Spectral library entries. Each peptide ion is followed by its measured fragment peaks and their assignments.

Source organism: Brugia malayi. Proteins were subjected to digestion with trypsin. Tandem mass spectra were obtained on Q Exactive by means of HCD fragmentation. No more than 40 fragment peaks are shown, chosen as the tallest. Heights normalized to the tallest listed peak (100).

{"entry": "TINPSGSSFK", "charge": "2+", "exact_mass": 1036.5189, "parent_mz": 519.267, "masses": [101.071, 120.081, 129.102, 130.086, 142.123, 143.118, 147.113, 149.045, 167.055, 187.144, 195.076, 212.103, 215.139, 219.982, 221.014, 223.063, 225.042, 229.100, 239.094, 239.114, 262.139, 263.138, 281.050, 283.030, 283.991, 294.181, 299.061, 302.002, 302.986, 329.181, 344.976, 355.179, 359.028, 381.212, 412.201, 415.036, 525.266, 612.299, 709.350, 823.393], "heights": [11.5, 6.7, 15.3, 12.8, 6.0, 6.1, 14.9, 17.7, 19.9, 100.0, 4.3, 3.6, 21.5, 4.7, 4.4, 3.3, 5.4, 5.9, 4.3, 3.3, 3.3, 8.3, 13.0, 6.1, 3.8, 4.3, 79.8, 8.1, 5.3, 4.4, 19.5, 5.6, 7.4, 3.5, 5.2, 14.6, 5.9, 5.3, 25.6, 35.8], "annotation": ["", "Imm-F", "y_1-H2O", "y_1-NH3", "", "", "y_1", "", "", "a_2", "", "int NP", "b_2", "", "", "", "", "", "", "", "", "y_5++", "", "", "", "y_2", "", "", "", "b_3", "", "y_7++", "", "y_3", "y_8++", "", "y_5", "y_6", "y_7", "y_8"]}
Chance of being right: 0.99

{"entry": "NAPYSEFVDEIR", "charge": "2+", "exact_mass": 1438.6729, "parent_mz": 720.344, "masses": [102.055, 110.071, 113.071, 120.081, 129.102, 131.081, 136.075, 141.066, 158.092, 175.119, 186.087, 215.139, 217.081, 219.149, 224.102, 233.128, 244.165, 245.076, 249.123, 251.102, 261.123, 271.176, 283.139, 288.202, 330.143, 348.154, 364.149, 417.245, 459.186, 477.197, 532.272, 618.798, 627.802, 631.340, 778.407, 907.451, 994.482, 1128.494, 1157.545, 1254.596], "heights": [8.7, 8.2, 21.0, 66.6, 8.8, 8.1, 60.8, 26.9, 77.1, 49.3, 16.6, 8.4, 20.6, 8.4, 11.1, 97.6, 17.3, 13.0, 6.7, 7.9, 32.1, 9.0, 13.0, 40.5, 8.1, 14.7, 8.1, 30.2, 7.4, 7.3, 15.7, 10.8, 100.0, 16.9, 39.0, 17.4, 73.9, 6.8, 24.8, 39.9], "annotation": ["Imm-E", "", "", "Imm-F", "", "", "Imm-Y", "", "a_2", "y_1", "b_2", "", "int SE", "", "", "int PY-CO", "", "int DE", "", "int YS", "int PY", "y_2-NH3", "b_3", "y_2", "int PYS-H2O", "int PYS", "int SEF", "y_3", "", "int PYSE", "y_4", "y_10-H2O++", "y_10++", "y_5", "y_6", "y_7", "y_8", "", "y_9", "y_10"]}
Chance of being right: 0.99

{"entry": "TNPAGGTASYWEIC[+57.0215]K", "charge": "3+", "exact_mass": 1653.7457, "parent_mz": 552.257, "masses": [113.035, 119.049, 120.081, 129.066, 129.103, 130.065, 130.087, 132.081, 133.043, 136.076, 141.102, 147.113, 159.092, 169.097, 170.060, 171.077, 181.061, 191.082, 198.088, 199.072, 215.139, 216.098, 223.108, 226.119, 274.122, 283.140, 289.133, 290.117, 307.144, 316.129, 350.150, 359.665, 366.177, 384.188, 420.228, 531.260, 549.271, 735.350, 898.413, 985.445], "heights": [8.2, 10.0, 7.7, 22.1, 17.5, 22.6, 12.5, 15.6, 16.7, 100.0, 21.9, 16.9, 63.1, 17.3, 16.5, 9.8, 6.6, 7.2, 8.8, 8.1, 7.3, 34.6, 17.7, 10.7, 7.5, 9.4, 11.2, 8.4, 53.6, 17.7, 6.5, 6.7, 15.8, 8.0, 20.5, 9.4, 22.3, 34.8, 8.1, 8.0], "annotation": ["", "", "", "int AG", "y_1-H2O", "", "y_1-NH3", "", "Imm-C(cam)", "Imm-Y", "int PA-CO", "y_1", "Imm-W", "int PA", "", "", "", "", "b_2-H2O", "b_2-NH3", "", "b_2", "", "int PAG", "int IC[+57.0215]", "int NPA", "y_2-H2O", "y_2-NH3", "y_2", "int WE", "int YW", "y_5-NH3++", "b_4-H2O", "b_4", "y_3", "y_4-H2O", "y_4", "y_5", "y_6", "y_7"]}
Chance of being right: 0.99

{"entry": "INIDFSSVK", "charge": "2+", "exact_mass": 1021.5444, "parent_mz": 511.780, "masses": [120.080, 127.049, 129.102, 130.086, 133.060, 145.060, 147.112, 155.117, 166.086, 173.055, 183.112, 200.138, 201.122, 204.133, 211.107, 228.133, 230.127, 231.112, 235.106, 263.100, 263.137, 275.170, 276.132, 288.081, 296.195, 320.992, 322.987, 362.202, 373.169, 375.917, 401.165, 420.242, 503.263, 509.268, 567.312, 622.355, 682.336, 795.419, 892.435, 909.462], "heights": [65.5, 7.5, 28.1, 22.1, 7.6, 19.8, 34.7, 8.5, 8.3, 22.7, 36.7, 32.7, 6.9, 17.5, 29.5, 95.1, 9.5, 7.0, 11.4, 8.4, 9.3, 7.7, 8.6, 38.4, 8.0, 7.5, 55.8, 20.4, 7.6, 23.5, 7.9, 21.7, 11.3, 29.6, 48.0, 34.7, 64.7, 100.0, 18.2, 70.5], "annotation": ["Imm-F", "", "y_1-H2O", "y_1-NH3", "", "", "y_1", "", "", "", "", "a_2", "", "", "b_2-NH3", "b_2", "", "", "int FS", "int DF", "", "", "", "", "", "", "", "", "", "", "", "y_4", "precursor-NH3++", "", "y_5", "", "y_6", "y_7", "y_8-NH3", "y_8"]}
Chance of being right: 0.99